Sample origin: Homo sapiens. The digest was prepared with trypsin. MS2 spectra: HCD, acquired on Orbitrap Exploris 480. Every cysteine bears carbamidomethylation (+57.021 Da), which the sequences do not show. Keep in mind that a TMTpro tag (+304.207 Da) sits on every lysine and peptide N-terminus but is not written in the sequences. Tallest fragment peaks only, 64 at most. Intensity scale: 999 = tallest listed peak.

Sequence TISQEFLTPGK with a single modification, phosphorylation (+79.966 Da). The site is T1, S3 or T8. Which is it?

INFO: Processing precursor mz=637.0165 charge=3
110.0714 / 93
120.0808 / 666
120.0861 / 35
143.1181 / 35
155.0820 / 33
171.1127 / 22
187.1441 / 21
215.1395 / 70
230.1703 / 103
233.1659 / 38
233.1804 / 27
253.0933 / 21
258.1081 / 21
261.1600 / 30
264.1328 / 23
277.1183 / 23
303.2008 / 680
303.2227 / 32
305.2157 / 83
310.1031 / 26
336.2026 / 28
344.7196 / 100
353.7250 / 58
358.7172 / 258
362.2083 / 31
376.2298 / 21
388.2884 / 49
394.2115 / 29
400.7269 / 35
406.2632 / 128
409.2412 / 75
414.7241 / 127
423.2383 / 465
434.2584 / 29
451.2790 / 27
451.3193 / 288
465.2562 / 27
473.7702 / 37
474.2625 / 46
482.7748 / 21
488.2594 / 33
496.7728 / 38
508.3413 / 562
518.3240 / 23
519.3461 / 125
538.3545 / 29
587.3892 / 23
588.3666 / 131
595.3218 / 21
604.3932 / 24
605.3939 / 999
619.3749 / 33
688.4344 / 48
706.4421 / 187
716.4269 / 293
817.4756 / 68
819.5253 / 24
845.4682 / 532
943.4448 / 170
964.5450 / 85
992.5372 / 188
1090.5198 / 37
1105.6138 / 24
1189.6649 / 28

Position of the modification: S3. Written out: TIS[+79.9663]QEFLTPGK. Placement on S3 fits b1 at 406.2632 and b2 at 519.3461; placement on T1 does not. The assignment to S3 agrees with y4++ at 353.7250, y4 at 706.4421 and b5 at 943.4448, while the assignment to T8 does not.

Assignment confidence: confident
What each peak is: 120.0808 Imm-F; 155.0820 PG internal; 187.1441 LT-CO internal; 215.1395 LT internal; 233.1659 FL-CO internal; 258.1081 QE internal; 261.1600 FL internal; 277.1183 EF internal; 303.2008 y3++; 305.2157 cleaved tag; 344.7196 y4-H2O++; 353.7250 y4++; 362.2083 FLT internal; 406.2632 b1; 451.3193 y1; 508.3413 y2; 519.3461 b2; 588.3666 b3-H3PO4; 605.3939 y3; 688.4344 y4-H2O; 706.4421 y4; 716.4269 b4-H3PO4; 819.5253 y5; 845.4682 b5-H3PO4; 943.4448 b5; 992.5372 b6-H3PO4; 1090.5198 b6; 1105.6138 b7-H3PO4